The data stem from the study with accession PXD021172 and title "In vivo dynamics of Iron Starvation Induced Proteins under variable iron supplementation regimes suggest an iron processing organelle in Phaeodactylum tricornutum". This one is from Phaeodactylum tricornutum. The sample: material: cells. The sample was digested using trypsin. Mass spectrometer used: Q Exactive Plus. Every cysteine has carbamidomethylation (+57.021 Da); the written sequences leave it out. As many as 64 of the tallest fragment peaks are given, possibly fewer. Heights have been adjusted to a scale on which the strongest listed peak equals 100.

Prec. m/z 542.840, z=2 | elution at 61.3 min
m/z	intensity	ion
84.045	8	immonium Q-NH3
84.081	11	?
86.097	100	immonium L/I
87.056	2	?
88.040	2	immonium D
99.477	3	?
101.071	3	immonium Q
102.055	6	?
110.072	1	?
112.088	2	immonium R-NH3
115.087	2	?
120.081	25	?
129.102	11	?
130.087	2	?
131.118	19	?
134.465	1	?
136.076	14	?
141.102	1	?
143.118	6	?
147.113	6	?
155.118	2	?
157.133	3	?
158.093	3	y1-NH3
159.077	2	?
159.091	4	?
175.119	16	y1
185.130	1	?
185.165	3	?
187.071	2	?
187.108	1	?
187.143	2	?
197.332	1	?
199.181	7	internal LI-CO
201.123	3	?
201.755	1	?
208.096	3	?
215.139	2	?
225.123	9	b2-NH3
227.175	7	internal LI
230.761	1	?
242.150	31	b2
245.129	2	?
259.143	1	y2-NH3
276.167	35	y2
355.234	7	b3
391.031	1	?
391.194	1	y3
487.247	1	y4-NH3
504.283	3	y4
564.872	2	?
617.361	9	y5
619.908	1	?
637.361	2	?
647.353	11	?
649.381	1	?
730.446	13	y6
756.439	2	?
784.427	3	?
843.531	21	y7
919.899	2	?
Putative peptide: LQLILLDTR (confidence 99%)
Molecular formula: C49H89N13O14
Calculated mass: 1083.6652 Da
Matched intensity: 62%
Bond coverage: 7 of 8
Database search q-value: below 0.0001
Protein: PhoD-like phosphatase metallophosphatase domain-containing protein (PTTT1_LOCUS10708, A0A8J9S176)
Residues: 294-302
Species: Phaeodactylum tricornutum
Precursor neutral mass: 1083.665 Da